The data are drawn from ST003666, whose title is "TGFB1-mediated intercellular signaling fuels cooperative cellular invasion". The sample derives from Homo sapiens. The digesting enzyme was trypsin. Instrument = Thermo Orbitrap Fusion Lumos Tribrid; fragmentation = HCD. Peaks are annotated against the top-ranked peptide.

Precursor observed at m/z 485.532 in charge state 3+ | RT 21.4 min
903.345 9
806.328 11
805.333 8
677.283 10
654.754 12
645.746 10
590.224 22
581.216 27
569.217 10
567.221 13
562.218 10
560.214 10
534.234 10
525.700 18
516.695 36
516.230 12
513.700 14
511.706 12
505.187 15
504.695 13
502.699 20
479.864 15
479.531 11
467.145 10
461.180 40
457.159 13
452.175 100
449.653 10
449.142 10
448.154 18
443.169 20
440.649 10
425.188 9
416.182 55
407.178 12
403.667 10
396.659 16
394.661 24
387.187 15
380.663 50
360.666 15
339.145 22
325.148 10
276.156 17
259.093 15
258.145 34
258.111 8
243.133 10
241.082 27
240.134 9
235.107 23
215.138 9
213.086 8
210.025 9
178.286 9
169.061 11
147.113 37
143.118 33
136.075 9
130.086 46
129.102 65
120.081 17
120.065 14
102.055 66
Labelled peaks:
147.113: y1
276.156: y2
534.234: y4
467.145: b4
677.283: b6
806.328: b7
129.102: y1-18
130.086: y1-17
258.145: y2-18
387.187: y3-18
516.230: y4-18
569.217: y9-18^2+
654.754: y11-17^2+
169.061: b2-18
562.218: b5-18
903.345: b8-18
102.055: a1
479.531: p-18^3+
479.864: p-17^3+
Ranked matches: {"EGLELPEDEEEK and a calcium ion in place of two protons (+37.947 Da), position not fixed by the fragments": "probable"}
Measured neutral mass: 1453.574 Da